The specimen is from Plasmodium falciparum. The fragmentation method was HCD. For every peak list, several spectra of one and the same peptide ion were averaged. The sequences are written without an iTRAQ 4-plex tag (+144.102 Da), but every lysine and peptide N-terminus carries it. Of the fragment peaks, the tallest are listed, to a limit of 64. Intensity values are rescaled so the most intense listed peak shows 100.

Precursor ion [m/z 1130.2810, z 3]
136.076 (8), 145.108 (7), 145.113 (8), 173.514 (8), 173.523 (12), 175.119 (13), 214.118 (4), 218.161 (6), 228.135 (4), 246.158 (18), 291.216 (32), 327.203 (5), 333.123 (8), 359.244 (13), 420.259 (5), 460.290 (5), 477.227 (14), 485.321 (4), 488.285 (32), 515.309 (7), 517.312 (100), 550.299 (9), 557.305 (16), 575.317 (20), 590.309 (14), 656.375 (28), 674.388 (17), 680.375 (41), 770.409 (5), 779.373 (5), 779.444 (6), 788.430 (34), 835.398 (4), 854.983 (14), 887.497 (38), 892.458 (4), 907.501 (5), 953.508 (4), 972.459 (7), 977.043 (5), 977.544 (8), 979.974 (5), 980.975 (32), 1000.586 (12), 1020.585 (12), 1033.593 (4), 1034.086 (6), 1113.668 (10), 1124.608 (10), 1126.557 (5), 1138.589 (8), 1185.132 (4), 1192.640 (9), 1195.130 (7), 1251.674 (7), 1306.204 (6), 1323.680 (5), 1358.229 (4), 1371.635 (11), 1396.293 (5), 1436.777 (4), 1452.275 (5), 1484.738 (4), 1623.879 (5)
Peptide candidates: {"TIESVNVIISTYTDKLMGDIQVYPEK": "99%"}
Mods: only the fixed ones
Molecular formula: C144[13C]9H250N33[15N]3O47S
Intensity explained: 74%
Cleavages seen: 20 of 25
Residues the ladder does not order: S10-D14, G18-D19
Assignments: 136.076 [Imm-Y], 145.108 [cleaved tag], 214.118 [int VN], 218.161 [a1+], 228.135 [int QV], 246.158 [b1+], 291.216 [y1+], 327.203 [int NVI], 359.244 [b2+], 420.259 [y2+], 460.290 [a3+], 488.285 [b3+], 517.312 [y3+], 557.305 [b4-H2O+], 575.317 [b4+], 656.375 [b5-H2O+], 674.388 [b5+], 680.375 [y4+], 770.409 [b6-H2O+], 779.444 [y5+], 788.430 [b6+], 854.983 [y12++], 887.497 [b7+], 907.501 [y6+], 977.043 [b15++], 977.544 [b15++ 13C], 1000.586 [b8+], 1020.585 [y7+], 1033.593 [b16++], 1034.086 [b16++ 13C], 1113.668 [b9+], 1124.608 [parent-NH3+++], 1138.589 [y17++], 1185.132 [b19++], 1192.640 [y9+], 1195.130 [y18++], 1251.674 [y19++], 1323.680 [y10+], 1358.229 [y21++], 1436.777 [y11+]